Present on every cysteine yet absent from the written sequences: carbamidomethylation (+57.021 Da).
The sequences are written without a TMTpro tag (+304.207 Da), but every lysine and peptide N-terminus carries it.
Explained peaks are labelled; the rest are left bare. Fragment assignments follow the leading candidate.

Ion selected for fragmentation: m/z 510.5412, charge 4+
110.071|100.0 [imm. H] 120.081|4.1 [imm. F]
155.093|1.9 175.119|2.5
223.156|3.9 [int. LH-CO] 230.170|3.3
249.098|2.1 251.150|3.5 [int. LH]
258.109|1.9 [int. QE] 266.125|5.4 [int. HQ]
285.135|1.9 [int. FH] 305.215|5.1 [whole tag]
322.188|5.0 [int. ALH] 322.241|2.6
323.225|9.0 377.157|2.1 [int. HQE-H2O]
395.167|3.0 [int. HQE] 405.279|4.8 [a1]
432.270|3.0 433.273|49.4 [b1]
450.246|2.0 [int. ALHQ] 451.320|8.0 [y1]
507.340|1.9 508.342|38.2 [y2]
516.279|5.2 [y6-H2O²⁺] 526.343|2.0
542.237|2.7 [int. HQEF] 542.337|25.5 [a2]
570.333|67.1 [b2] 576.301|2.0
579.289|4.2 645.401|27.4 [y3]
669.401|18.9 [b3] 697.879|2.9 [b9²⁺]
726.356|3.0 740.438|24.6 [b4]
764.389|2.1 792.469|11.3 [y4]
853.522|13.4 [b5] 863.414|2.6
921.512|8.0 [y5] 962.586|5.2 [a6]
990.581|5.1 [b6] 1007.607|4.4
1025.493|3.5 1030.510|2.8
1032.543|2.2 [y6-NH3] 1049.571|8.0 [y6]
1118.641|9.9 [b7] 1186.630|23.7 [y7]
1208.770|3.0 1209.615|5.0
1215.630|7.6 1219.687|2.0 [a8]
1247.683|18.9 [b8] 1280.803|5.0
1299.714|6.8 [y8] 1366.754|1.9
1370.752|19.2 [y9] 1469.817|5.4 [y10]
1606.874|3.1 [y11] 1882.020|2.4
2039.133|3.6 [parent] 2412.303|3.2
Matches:
* QHVALHQEFHGK	very high
Formula: C80[13C]14H145N23[15N]4O23
Mass error: -0.0 ppm
Cleavages seen: 11 of 11
Protein: Protein FMC1 homolog (Fmc1, Q4G012)
Species: Rattus norvegicus
Observed mass: 2038.136 Da

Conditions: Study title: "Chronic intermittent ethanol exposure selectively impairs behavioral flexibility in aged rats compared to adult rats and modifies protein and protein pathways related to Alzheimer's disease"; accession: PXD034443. Species sampled: Rattus norvegicus. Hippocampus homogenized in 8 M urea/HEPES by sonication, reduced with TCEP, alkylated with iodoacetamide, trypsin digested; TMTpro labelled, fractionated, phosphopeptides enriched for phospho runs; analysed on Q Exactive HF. Sample details: material: hippocampus; time: young adult (8 weeks old at start); tmt mix: ethanol gavage and water gavage rats; fraction: 3. Protein digestion was performed with trypsin. Instrument: Q Exactive HF.